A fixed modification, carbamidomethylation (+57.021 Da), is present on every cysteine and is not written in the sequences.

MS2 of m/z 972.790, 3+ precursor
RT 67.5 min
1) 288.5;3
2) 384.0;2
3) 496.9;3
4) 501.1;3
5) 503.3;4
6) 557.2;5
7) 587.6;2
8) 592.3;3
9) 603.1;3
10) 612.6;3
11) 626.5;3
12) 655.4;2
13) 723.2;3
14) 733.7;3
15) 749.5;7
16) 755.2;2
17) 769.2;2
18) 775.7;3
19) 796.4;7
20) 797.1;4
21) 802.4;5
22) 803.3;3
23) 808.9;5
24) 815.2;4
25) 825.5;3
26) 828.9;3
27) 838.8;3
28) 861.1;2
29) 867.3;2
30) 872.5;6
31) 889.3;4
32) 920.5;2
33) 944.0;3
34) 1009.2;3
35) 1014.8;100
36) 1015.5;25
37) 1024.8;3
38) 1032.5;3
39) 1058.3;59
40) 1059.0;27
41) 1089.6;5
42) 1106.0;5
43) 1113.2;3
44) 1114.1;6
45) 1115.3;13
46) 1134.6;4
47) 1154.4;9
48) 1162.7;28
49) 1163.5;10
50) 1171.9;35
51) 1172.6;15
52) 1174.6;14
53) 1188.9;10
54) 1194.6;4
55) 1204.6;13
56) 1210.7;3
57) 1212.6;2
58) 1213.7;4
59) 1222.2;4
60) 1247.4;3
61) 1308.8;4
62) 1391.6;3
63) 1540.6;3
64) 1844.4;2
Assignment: (+27.99)-SEGSSVNLSPPLEQCVPDRGQQYQGR, unlikely
Precursor neutral mass: 2915.348 Da
Peak labels:
| m/z | ion |
|---|---|
| 496.9 | y8^2 |
| 557.2 | b6-H2O |
| 796.4 | y13^2 |
| 802.4 | b8 |
| 803.3 | b8 M+1 |
| 861.1 | y14^2 |
| 889.3 | b9 |
| 1014.8 | y17^2 |
| 1058.3 | y18^2 |
| 1089.6 | y9-H2O |
| 1162.7 | y20-H2O^2 |
| 1171.9 | y20^2 |
| 1188.9 | b22-H2O^2 or b22-NH3^2 |
| 1204.6 | y10 |

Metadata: This sample is of Homo sapiens origin. Experimental condition: material: blood plasma, immunodepleted of 14 abundant proteins. Proteins were proteolysed with trypsin. These are CID spectra acquired on LTQ Orbitrap Elite. Fragments were measured at unit resolution, so match them within 0.5 m/z.